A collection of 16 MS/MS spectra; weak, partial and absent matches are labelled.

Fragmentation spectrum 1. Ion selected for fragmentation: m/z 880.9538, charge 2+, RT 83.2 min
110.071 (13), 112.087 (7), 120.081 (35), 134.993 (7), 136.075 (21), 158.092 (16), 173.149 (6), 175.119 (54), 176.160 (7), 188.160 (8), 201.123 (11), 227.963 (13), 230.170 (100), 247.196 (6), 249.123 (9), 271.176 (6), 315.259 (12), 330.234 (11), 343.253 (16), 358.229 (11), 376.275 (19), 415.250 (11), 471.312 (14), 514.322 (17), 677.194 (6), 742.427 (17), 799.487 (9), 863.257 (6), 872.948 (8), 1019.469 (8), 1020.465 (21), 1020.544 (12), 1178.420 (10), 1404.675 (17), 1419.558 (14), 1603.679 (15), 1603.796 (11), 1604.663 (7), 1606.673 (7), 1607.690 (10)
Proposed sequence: [TMT6plex]-QGVIDYNFIC[Carbamidomethyl]FR, 90%
Mods: a TMT 6/10/11-plex tag on the N-terminus and carbamidomethylation on C10; Bond coverage: 5 of 11
Fragment ions:
110.071 13 ?
112.087 7 Imm-R-NH3
120.081 35 Imm-F
134.993 7 ?
136.075 21 Imm-Y
158.092 16 y1-NH3
173.149 6 ?
175.119 54 y1
176.160 7 ?
188.160 8 ?
201.123 11 ?
227.963 13 ?
230.170 100 cleaved tag
247.196 6 ?
249.123 9 ?
271.176 6 ?
315.259 12 ?
330.234 11 a1
343.253 16 ?
358.229 11 b1
376.275 19 ?
415.250 11 b2
471.312 14 ?
514.322 17 b3
677.194 6 ?
742.427 17 b5
799.487 9 ?
863.257 6 ?
872.948 8 ?
1019.469 8 y7
1020.465 21 ?
1020.544 12 ?
1178.420 10 ?
1404.675 17 ?
1419.558 14 ?
1603.679 15 ?
1603.796 11 ?
1604.663 7 ?
1606.673 7 ?
1607.690 10 ?

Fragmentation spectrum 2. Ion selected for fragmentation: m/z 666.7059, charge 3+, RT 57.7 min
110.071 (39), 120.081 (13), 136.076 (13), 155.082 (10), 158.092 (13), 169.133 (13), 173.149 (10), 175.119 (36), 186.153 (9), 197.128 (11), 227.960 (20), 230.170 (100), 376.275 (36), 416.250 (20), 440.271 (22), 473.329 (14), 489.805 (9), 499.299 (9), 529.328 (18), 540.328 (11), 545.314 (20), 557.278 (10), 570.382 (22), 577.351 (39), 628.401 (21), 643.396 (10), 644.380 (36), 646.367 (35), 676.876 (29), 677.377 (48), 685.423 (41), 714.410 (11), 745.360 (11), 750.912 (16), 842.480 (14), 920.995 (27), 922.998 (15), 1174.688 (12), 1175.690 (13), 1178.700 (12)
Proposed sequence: [TMT6plex]-YK[TMT6plex]EVTGTDFPVAGR, 90%
Mods: a TMT 6/10/11-plex tag on the N-terminus and a TMT 6/10/11-plex tag on K2; Bond coverage: 6 of 13
Fragment ions:
110.071 39 ?
120.081 13 Imm-F
136.076 13 Imm-Y
155.082 10 ?
158.092 13 y1-NH3
169.133 13 ?
173.149 10 ?
175.119 36 y1
186.153 9 ?
197.128 11 ?
227.960 20 ?
230.170 100 cleaved tag
376.275 36 ?
416.250 20 ?
440.271 22 b3 2+
473.329 14 ?
489.805 9 b4 2+
499.299 9 y5
529.328 18 ?
540.328 11 b5 2+
545.314 20 ?
557.278 10 ?
570.382 22 ?
577.351 39 ?
628.401 21 ?
643.396 10 ?
644.380 36 ?
646.367 35 y6
676.876 29 b8 2+
677.377 48 ?
685.423 41 ?
714.410 11 ?
745.360 11 ?
750.912 16 ?
842.480 14 ?
920.995 27 ?
922.998 15 ?
1174.688 12 ?
1175.690 13 ?
1178.700 12 ?

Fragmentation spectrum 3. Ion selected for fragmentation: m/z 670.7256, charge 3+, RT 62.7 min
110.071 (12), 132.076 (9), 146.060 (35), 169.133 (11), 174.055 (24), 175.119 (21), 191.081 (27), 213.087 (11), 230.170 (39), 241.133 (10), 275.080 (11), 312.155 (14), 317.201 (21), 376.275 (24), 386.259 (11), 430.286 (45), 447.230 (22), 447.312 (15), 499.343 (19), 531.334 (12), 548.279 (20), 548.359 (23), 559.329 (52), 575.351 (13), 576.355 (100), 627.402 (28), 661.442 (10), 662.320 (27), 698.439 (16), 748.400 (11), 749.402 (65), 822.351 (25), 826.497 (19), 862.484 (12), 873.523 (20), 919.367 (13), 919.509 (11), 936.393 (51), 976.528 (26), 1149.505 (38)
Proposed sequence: [TMT6plex]-VGLQAQPVDPDLTAK[TMT6plex], 99%
Mods: a TMT 6/10/11-plex tag on the N-terminus and a TMT 6/10/11-plex tag on K15; Bond coverage: 10 of 14
Fragment ions:
110.071 12 ?
132.076 9 ?
146.060 35 ?
169.133 11 ?
174.055 24 ?
175.119 21 ?
191.081 27 ?
213.087 11 ?
230.170 39 cleaved tag
241.133 10 ?
275.080 11 ?
312.155 14 int(PVD)
317.201 21 ?
376.275 24 y1
386.259 11 b2
430.286 45 y2-NH3
447.230 22 ?
447.312 15 y2
499.343 19 b3
531.334 12 y3-NH3
548.279 20 ?
548.359 23 y3
559.329 52 ?
575.351 13 ?
576.355 100 ?
627.402 28 b4
661.442 10 y4
662.320 27 ?
698.439 16 b5
748.400 11 ?
749.402 65 ?
822.351 25 ?
826.497 19 b6
862.484 12 ?
873.523 20 y6
919.367 13 ?
919.509 11 ?
936.393 51 ?
976.528 26 ?
1149.505 38 ?

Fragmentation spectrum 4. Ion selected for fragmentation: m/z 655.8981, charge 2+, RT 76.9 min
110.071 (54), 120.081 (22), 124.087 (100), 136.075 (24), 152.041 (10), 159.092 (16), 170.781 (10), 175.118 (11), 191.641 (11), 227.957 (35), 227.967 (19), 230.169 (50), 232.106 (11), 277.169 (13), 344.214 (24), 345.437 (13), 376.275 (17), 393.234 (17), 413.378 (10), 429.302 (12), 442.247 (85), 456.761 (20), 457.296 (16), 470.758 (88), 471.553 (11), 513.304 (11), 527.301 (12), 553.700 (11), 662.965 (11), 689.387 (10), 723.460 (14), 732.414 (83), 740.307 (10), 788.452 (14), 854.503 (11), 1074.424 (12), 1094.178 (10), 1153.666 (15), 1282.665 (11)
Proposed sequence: [TMT6plex]-NLMTVFK[TMT6plex], 99%
Mods: a TMT 6/10/11-plex tag on the N-terminus and a TMT 6/10/11-plex tag on K7; Bond coverage: 6 of 6
Fragment ions:
110.071 54 ?
120.081 22 Imm-F
124.087 100 ?
136.075 24 ?
152.041 10 ?
159.092 16 ?
170.781 10 ?
175.118 11 ?
191.641 11 ?
227.957 35 ?
227.967 19 ?
230.169 50 cleaved tag
232.106 11 ?
277.169 13 ?
344.214 24 b1
345.437 13 ?
376.275 17 y1
393.234 17 ?
413.378 10 ?
429.302 12 a2
442.247 85 ?
456.761 20 ?
457.296 16 b2
470.758 88 ?
471.553 11 ?
513.304 11 ?
527.301 12 ?
553.700 11 ?
662.965 11 ?
689.387 10 b4
723.460 14 y4
732.414 83 ?
740.307 10 ?
788.452 14 b5
854.503 11 y5
1074.424 12 ?
1094.178 10 ?
1153.666 15 ?
1282.665 11 ?

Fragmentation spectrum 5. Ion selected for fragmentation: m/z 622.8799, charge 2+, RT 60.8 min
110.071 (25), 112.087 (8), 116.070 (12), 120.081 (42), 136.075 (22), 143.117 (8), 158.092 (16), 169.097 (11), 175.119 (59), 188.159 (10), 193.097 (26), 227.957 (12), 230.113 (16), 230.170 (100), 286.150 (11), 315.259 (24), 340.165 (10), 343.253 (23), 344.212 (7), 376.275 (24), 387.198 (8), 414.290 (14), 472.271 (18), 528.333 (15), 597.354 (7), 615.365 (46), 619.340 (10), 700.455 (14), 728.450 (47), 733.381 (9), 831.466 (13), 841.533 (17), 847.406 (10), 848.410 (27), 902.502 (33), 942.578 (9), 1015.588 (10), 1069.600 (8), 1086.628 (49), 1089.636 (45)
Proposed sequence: [TMT6plex]-LANSLLTQR, 99%
Mods: a TMT 6/10/11-plex tag on the N-terminus; Bond coverage: 8 of 8
Fragment ions:
110.071 25 ?
112.087 8 Imm-R-NH3
116.070 12 ?
120.081 42 ?
136.075 22 ?
143.117 8 ?
158.092 16 y1-NH3
169.097 11 ?
175.119 59 y1
188.159 10 ?
193.097 26 ?
227.957 12 ?
230.113 16 ?
230.170 100 cleaved tag
286.150 11 y2-NH3
315.259 24 a1
340.165 10 ?
343.253 23 b1
344.212 7 ?
376.275 24 ?
387.198 8 y3-NH3
414.290 14 b2
472.271 18 ?
528.333 15 b3
597.354 7 b4-H2O
615.365 46 b4
619.340 10 ?
700.455 14 a5
728.450 47 b5
733.381 9 ?
831.466 13 y7
841.533 17 b6
847.406 10 ?
848.410 27 ?
902.502 33 y8
942.578 9 b7
1015.588 10 ?
1069.600 8 ?
1086.628 49 ?
1089.636 45 ?

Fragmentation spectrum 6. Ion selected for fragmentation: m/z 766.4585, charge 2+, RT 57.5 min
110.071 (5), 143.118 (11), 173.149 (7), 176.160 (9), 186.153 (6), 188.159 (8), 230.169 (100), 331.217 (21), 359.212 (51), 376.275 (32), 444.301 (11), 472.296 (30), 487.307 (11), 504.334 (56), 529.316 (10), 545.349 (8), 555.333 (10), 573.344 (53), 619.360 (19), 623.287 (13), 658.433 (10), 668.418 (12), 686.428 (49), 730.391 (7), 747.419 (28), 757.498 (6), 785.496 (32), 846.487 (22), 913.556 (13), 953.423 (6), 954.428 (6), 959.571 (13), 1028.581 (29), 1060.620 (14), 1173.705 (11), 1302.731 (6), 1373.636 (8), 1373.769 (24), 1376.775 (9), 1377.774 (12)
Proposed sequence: [TMT6plex]-ELTLVQDQK[TMT6plex], 99%
Mods: a TMT 6/10/11-plex tag on the N-terminus and a TMT 6/10/11-plex tag on K9; Bond coverage: 8 of 8
Fragment ions:
110.071 5 ?
143.118 11 ?
173.149 7 ?
176.160 9 ?
186.153 6 ?
188.159 8 ?
230.169 100 cleaved tag
331.217 21 a1
359.212 51 b1
376.275 32 y1
444.301 11 a2
472.296 30 b2
487.307 11 y2-NH3
504.334 56 y2
529.316 10 ?
545.349 8 a3
555.333 10 b3-H2O
573.344 53 b3
619.360 19 y3
623.287 13 ?
658.433 10 a4
668.418 12 b4-H2O
686.428 49 b4
730.391 7 y4-NH3
747.419 28 y4
757.498 6 a5
785.496 32 b5
846.487 22 y5
913.556 13 b6
953.423 6 ?
954.428 6 ?
959.571 13 y6
1028.581 29 b7
1060.620 14 y7
1173.705 11 y8
1302.731 6 ?
1373.636 8 ?
1373.769 24 ?
1376.775 9 ?
1377.774 12 ?

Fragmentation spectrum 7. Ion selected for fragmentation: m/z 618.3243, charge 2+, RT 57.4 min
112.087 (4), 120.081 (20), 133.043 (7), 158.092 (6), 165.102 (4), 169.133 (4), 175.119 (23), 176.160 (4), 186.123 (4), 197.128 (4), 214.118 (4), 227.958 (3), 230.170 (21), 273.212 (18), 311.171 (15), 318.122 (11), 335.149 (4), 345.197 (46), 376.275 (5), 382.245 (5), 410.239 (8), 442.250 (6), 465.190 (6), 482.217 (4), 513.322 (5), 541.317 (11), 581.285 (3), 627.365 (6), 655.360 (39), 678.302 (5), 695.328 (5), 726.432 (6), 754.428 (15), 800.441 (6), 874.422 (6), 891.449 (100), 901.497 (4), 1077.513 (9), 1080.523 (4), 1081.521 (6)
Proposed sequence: [TMT6plex]-DPVNVFC[Carbamidomethyl]R, 99%
Mods: a TMT 6/10/11-plex tag on the N-terminus and carbamidomethylation on C7; Bond coverage: 7 of 7
Fragment ions:
112.087 4 Imm-R-NH3
120.081 20 Imm-F
133.043 7 Imm-C(cam)
158.092 6 y1-NH3
165.102 4 ?
169.133 4 int(PV-CO)
175.119 23 y1
176.160 4 ?
186.123 4 int(VN-CO)
197.128 4 int(PV)
214.118 4 int(VN)
227.958 3 ?
230.170 21 cleaved tag
273.212 18 ?
311.171 15 int(PVN)
318.122 11 y2-NH3
335.149 4 y2
345.197 46 b1
376.275 5 ?
382.245 5 ?
410.239 8 int(PVNV)
442.250 6 b2
465.190 6 y3-NH3
482.217 4 y3
513.322 5 a3
541.317 11 b3
581.285 3 y4
627.365 6 a4
655.360 39 b4
678.302 5 y5-NH3
695.328 5 y5
726.432 6 a5
754.428 15 b5
800.441 6 ?
874.422 6 y7-NH3
891.449 100 y7
901.497 4 b6
1077.513 9 ?
1080.523 4 ?
1081.521 6 ?

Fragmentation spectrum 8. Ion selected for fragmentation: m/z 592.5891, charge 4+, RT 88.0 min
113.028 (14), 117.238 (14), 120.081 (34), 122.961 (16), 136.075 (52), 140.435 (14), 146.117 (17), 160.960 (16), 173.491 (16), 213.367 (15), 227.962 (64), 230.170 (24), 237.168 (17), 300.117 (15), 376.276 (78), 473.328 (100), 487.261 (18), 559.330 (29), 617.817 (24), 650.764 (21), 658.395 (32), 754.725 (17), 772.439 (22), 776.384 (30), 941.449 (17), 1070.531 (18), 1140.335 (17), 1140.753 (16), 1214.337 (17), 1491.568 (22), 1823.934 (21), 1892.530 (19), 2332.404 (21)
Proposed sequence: [TMT6plex]-LESVNNSNFIGTILYPK[TMT6plex], 90%
Mods: a TMT 6/10/11-plex tag on the N-terminus and a TMT 6/10/11-plex tag on K17; Bond coverage: 5 of 16
Fragment ions:
113.028 14 ?
117.238 14 ?
120.081 34 Imm-F
122.961 16 ?
136.075 52 Imm-Y
140.435 14 ?
146.117 17 ?
160.960 16 ?
173.491 16 ?
213.367 15 ?
227.962 64 ?
230.170 24 cleaved tag
237.168 17 y2 2+
300.117 15 ?
376.276 78 y1
473.328 100 y2
487.261 18 ?
559.330 29 b3
617.817 24 ?
650.764 21 ?
658.395 32 b4
754.725 17 ?
772.439 22 b5
776.384 30 ?
941.449 17 ?
1070.531 18 b8-NH3
1140.335 17 ?
1140.753 16 ?
1214.337 17 ?
1491.568 22 ?
1823.934 21 ?
1892.530 19 ?
2332.404 21 ?

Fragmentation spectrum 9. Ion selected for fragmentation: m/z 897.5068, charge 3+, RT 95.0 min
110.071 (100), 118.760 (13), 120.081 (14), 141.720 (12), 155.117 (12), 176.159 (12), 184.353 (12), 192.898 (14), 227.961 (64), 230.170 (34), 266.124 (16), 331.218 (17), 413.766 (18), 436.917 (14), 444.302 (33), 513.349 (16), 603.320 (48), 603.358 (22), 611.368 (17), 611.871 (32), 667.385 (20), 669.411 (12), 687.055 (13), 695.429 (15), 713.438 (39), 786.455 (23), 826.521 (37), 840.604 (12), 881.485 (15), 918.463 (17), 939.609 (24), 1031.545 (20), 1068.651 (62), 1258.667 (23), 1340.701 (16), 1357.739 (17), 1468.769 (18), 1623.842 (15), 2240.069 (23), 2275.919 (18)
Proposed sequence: [TMT6plex]-TLPATLLEHQVNLLSLDLSNNR, 99%
Mods: a TMT 6/10/11-plex tag on the N-terminus; Bond coverage: 12 of 21
Fragment ions:
110.071 100 Imm-H
118.760 13 ?
120.081 14 ?
141.720 12 ?
155.117 12 ?
176.159 12 ?
184.353 12 ?
192.898 14 ?
227.961 64 ?
230.170 34 cleaved tag
266.124 16 int(HQ)
331.218 17 b1
413.766 18 ?
436.917 14 ?
444.302 33 b2
513.349 16 ?
603.320 48 y5
603.358 22 b9 2+
611.368 17 ?
611.871 32 ?
667.385 20 b10 2+
669.411 12 ?
687.055 13 ?
695.429 15 b5-H2O
713.438 39 b5
786.455 23 ?
826.521 37 b6
840.604 12 ?
881.485 15 ?
918.463 17 y8
939.609 24 b7
1031.545 20 y9
1068.651 62 b8
1258.667 23 y11
1340.701 16 y12-NH3
1357.739 17 y12
1468.769 18 y13-NH3
1623.842 15 ?
2240.069 23 ?
2275.919 18 ?

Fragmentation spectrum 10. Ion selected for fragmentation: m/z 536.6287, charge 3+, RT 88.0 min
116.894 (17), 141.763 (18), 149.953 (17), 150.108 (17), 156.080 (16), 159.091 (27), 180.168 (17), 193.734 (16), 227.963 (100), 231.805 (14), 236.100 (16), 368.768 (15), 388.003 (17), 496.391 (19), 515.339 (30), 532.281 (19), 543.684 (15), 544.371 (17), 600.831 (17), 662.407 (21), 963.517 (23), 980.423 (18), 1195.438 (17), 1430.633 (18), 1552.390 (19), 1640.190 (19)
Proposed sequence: [TMT6plex]-TLAFWDIATGQR, 90%
Mods: a TMT 6/10/11-plex tag on the N-terminus; Bond coverage: 4 of 11
Fragment ions:
116.894 17 ?
141.763 18 ?
149.953 17 ?
150.108 17 ?
156.080 16 ?
159.091 27 Imm-W
180.168 17 ?
193.734 16 ?
227.963 100 ?
231.805 14 ?
236.100 16 ?
368.768 15 ?
388.003 17 ?
496.391 19 ?
515.339 30 b3
532.281 19 y5
543.684 15 ?
544.371 17 ?
600.831 17 ?
662.407 21 b4
963.517 23 b6
980.423 18 ?
1195.438 17 ?
1430.633 18 ?
1552.390 19 ?
1640.190 19 ?

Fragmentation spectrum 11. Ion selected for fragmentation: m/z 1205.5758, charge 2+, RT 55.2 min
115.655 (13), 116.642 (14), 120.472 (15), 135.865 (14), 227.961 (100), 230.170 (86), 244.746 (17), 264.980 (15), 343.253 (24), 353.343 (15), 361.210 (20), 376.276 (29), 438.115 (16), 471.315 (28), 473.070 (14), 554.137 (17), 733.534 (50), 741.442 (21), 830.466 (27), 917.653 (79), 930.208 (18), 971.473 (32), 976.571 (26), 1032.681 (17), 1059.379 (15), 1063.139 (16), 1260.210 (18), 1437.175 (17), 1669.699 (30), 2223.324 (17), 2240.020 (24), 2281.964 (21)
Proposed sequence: [TMT6plex]-LQAAQPTDEC[Carbamidomethyl]PHQFGYYR, 60%
Fragment ions:
115.655 13 ?
116.642 14 ?
120.472 15 ?
135.865 14 ?
227.961 100 ?
230.170 86 cleaved tag
244.746 17 ?
264.980 15 ?
343.253 24 b1
353.343 15 ?
361.210 20 ?
376.276 29 ?
438.115 16 ?
471.315 28 b2
473.070 14 ?
554.137 17 ?
733.534 50 ?
741.442 21 b5
830.466 27 ?
917.653 79 ?
930.208 18 ?
971.473 32 ?
976.571 26 ?
1032.681 17 ?
1059.379 15 ?
1063.139 16 ?
1260.210 18 ?
1437.175 17 ?
1669.699 30 y13
2223.324 17 ?
2240.020 24 ?
2281.964 21 ?

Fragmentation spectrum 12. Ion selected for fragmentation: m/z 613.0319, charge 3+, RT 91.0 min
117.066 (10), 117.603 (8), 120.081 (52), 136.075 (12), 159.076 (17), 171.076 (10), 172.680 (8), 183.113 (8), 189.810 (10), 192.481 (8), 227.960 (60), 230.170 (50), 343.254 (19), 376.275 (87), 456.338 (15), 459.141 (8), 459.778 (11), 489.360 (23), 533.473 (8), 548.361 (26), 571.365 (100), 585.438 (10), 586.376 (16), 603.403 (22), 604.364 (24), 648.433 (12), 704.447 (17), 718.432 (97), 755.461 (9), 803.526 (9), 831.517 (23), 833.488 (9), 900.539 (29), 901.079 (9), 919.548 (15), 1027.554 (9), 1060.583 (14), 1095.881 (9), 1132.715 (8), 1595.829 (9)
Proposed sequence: [TMT6plex]-LIDFLSAGSTNLK[TMT6plex], 99%
Mods: a TMT 6/10/11-plex tag on the N-terminus and a TMT 6/10/11-plex tag on K13; Bond coverage: 10 of 12
Fragment ions:
117.066 10 ?
117.603 8 ?
120.081 52 Imm-F
136.075 12 ?
159.076 17 int(SA)
171.076 10 ?
172.680 8 ?
183.113 8 ?
189.810 10 ?
192.481 8 ?
227.960 60 ?
230.170 50 cleaved tag
343.254 19 b1
376.275 87 y1
456.338 15 b2
459.141 8 ?
459.778 11 ?
489.360 23 y2
533.473 8 ?
548.361 26 ?
571.365 100 b3
585.438 10 ?
586.376 16 y3-NH3
603.403 22 y3
604.364 24 ?
648.433 12 ?
704.447 17 y4
718.432 97 b4
755.461 9 ?
803.526 9 a5
831.517 23 b5
833.488 9 ?
900.539 29 b6-H2O
901.079 9 ?
919.548 15 y7
1027.554 9 ?
1060.583 14 ?
1095.881 9 ?
1132.715 8 ?
1595.829 9 ?

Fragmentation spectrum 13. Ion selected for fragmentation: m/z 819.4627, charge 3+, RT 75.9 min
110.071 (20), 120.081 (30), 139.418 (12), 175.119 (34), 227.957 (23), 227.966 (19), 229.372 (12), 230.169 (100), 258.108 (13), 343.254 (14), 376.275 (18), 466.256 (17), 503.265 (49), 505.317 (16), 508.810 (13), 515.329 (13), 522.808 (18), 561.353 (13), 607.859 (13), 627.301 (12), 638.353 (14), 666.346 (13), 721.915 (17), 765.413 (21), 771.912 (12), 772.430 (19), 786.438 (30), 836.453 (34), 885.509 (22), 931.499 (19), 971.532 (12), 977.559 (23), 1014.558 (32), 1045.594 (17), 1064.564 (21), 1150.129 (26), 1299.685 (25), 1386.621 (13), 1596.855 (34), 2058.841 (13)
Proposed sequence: [TMT6plex]-ASDK[TMT6plex]PSLGLDELQELNLR, 99%
Mods: a TMT 6/10/11-plex tag on the N-terminus and a TMT 6/10/11-plex tag on K4; Bond coverage: 10 of 17
Fragment ions:
110.071 20 ?
120.081 30 ?
139.418 12 ?
175.119 34 y1
227.957 23 ?
227.966 19 ?
229.372 12 ?
230.169 100 cleaved tag
258.108 13 ?
343.254 14 ?
376.275 18 ?
466.256 17 ?
503.265 49 b3
505.317 16 ?
508.810 13 ?
515.329 13 y4
522.808 18 b6 2+
561.353 13 ?
607.859 13 b8 2+
627.301 12 ?
638.353 14 ?
666.346 13 ?
721.915 17 b10 2+
765.413 21 ?
771.912 12 ?
772.430 19 y6
786.438 30 b11 2+
836.453 34 ?
885.509 22 y7
931.499 19 ?
971.532 12 b14 2+
977.559 23 y15 2+
1014.558 32 y8
1045.594 17 ?
1064.564 21 ?
1150.129 26 ?
1299.685 25 y11
1386.621 13 ?
1596.855 34 y14
2058.841 13 ?

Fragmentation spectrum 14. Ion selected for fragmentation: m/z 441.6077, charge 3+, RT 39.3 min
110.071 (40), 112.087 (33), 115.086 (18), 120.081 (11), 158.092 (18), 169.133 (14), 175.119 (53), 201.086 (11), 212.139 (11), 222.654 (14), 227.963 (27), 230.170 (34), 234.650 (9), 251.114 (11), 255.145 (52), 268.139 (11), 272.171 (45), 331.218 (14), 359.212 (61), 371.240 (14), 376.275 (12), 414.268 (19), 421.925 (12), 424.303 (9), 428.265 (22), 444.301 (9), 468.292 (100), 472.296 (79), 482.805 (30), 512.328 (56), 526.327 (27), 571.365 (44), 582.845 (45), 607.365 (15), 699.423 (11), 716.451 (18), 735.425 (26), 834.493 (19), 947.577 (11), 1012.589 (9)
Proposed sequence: [TMT6plex]-EIVQRPVPR, 99%
Mods: a TMT 6/10/11-plex tag on the N-terminus; Bond coverage: 8 of 8
Fragment ions:
110.071 40 ?
112.087 33 Imm-R-NH3
115.086 18 ?
120.081 11 ?
158.092 18 y1-NH3
169.133 14 ?
175.119 53 y1
201.086 11 ?
212.139 11 ?
222.654 14 ?
227.963 27 ?
230.170 34 cleaved tag
234.650 9 y4 2+
251.114 11 ?
255.145 52 y2-NH3
268.139 11 ?
272.171 45 y2
331.218 14 a1
359.212 61 b1
371.240 14 y3
376.275 12 ?
414.268 19 ?
421.925 12 ?
424.303 9 ?
428.265 22 b5 2+
444.301 9 a2
468.292 100 y4
472.296 79 b2
482.805 30 y8 2+
512.328 56 ?
526.327 27 b7 2+
571.365 44 b3
582.845 45 ?
607.365 15 y5-NH3
699.423 11 b4
716.451 18 ?
735.425 26 y6-NH3
834.493 19 y7-NH3
947.577 11 y8-NH3
1012.589 9 ?

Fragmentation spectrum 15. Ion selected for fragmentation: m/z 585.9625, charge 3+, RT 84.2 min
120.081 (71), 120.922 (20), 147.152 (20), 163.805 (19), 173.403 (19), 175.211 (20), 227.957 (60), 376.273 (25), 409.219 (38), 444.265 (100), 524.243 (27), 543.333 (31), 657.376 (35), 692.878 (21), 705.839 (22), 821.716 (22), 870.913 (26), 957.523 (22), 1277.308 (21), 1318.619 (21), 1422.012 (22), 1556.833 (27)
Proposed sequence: [TMT6plex]-VDVNEADLFDSFR, 90%
Mods: a TMT 6/10/11-plex tag on the N-terminus; Bond coverage: 5 of 12
Fragment ions:
120.081 71 Imm-F
120.922 20 ?
147.152 20 ?
163.805 19 ?
173.403 19 ?
175.211 20 ?
227.957 60 ?
376.273 25 ?
409.219 38 y3
444.265 100 b2
524.243 27 y4
543.333 31 b3
657.376 35 b4
692.878 21 ?
705.839 22 ?
821.716 22 ?
870.913 26 ?
957.523 22 ?
1277.308 21 ?
1318.619 21 ?
1422.012 22 ?
1556.833 27 ?

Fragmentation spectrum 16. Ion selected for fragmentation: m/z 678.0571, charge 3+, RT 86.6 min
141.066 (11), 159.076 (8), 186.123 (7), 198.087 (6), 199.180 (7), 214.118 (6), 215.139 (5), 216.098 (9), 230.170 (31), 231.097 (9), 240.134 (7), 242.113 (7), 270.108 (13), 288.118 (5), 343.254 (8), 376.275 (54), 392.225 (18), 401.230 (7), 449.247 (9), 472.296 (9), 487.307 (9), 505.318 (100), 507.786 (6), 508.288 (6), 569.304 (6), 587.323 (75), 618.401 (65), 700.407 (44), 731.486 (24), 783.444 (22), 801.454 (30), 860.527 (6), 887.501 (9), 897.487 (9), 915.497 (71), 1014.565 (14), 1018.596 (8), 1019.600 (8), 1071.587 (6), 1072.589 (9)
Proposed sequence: [TMT6plex]-IEDITNVGTELIEK[TMT6plex], 99%
Mods: a TMT 6/10/11-plex tag on the N-terminus and a TMT 6/10/11-plex tag on K14; Bond coverage: 13 of 13
Fragment ions:
141.066 11 int(GT-H2O)
159.076 8 int(GT)
186.123 7 int(NV-CO)
198.087 6 int(TN-H2O)
199.180 7 ?
214.118 6 int(NV)
215.139 5 int(IT)
216.098 9 int(TN)
230.170 31 cleaved tag
231.097 9 int(TE)
240.134 7 ?
242.113 7 ?
270.108 13 int(GTE-H2O)
288.118 5 int(GTE)
343.254 8 b1
376.275 54 y1
392.225 18 ?
401.230 7 ?
449.247 9 ?
472.296 9 b2
487.307 9 y2-H2O
505.318 100 y2
507.786 6 ?
508.288 6 ?
569.304 6 ?
587.323 75 b3
618.401 65 y3
700.407 44 b4
731.486 24 y4
783.444 22 b5-H2O
801.454 30 b5
860.527 6 y5
887.501 9 a6
897.487 9 b6-H2O
915.497 71 b6
1014.565 14 b7
1018.596 8 y7
1019.600 8 y7 isotope
1071.587 6 b8
1072.589 9 ?

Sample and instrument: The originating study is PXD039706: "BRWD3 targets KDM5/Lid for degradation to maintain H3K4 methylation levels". Taxon: Drosophila melanogaster. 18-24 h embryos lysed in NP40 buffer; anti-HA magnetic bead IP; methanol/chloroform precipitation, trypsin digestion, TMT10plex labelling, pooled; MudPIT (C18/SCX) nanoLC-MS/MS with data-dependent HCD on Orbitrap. Sample details: material: embryos; time: 18-24 h after egg laying; extract: anti-HA immunoprecipitation; mixed conditions: BRWD3-HA IP and Oregon-R control IP, 3 replicates each. Protein digestion was performed with trypsin. The fragmentation method was HCD, and the measurements were made on Orbitrap Fusion.